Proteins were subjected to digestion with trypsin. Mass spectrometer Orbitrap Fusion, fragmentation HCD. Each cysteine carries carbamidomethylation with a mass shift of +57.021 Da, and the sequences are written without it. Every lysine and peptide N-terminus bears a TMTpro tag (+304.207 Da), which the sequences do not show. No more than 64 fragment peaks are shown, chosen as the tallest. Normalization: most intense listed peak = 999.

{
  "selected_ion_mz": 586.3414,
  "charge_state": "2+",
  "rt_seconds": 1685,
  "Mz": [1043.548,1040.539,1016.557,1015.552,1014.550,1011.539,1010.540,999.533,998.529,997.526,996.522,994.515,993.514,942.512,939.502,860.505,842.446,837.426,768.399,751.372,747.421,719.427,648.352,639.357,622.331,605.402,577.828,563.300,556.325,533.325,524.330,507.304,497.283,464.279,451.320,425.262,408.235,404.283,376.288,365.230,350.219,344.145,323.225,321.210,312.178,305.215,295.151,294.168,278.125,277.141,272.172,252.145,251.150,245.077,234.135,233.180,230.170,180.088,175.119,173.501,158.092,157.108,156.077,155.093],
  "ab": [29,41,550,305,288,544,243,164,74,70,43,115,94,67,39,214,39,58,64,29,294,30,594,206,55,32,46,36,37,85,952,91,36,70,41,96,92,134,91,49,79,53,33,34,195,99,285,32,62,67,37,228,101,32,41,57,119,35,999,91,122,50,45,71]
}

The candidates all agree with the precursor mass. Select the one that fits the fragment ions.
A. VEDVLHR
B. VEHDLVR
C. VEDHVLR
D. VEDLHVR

Choice A, VEDVLHR. Series b and y, matched ions: 11 for A, 5 for B, 7 for C and 7 for D.

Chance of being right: 99%
Assigned peaks:
157.108 → y1-H2O
158.092 → y1-NH3
175.119 → y1
245.077 → int. ED
251.150 → int. LH
294.168 → y2-H2O
295.151 → y2-NH3
305.215 → tag ion
312.178 → y2
344.145 → int. EDV
350.219 → int. VLH
376.288 → a1
404.283 → b1
408.235 → y3-NH3
425.262 → y3
507.304 → y4-NH3
524.330 → y4
533.325 → b2
577.828 → precursor-NH3(2+)
622.331 → y5-NH3
639.357 → y5
648.352 → b3
719.427 → a4
747.421 → b4
751.372 → y6-NH3
768.399 → y6
860.505 → b5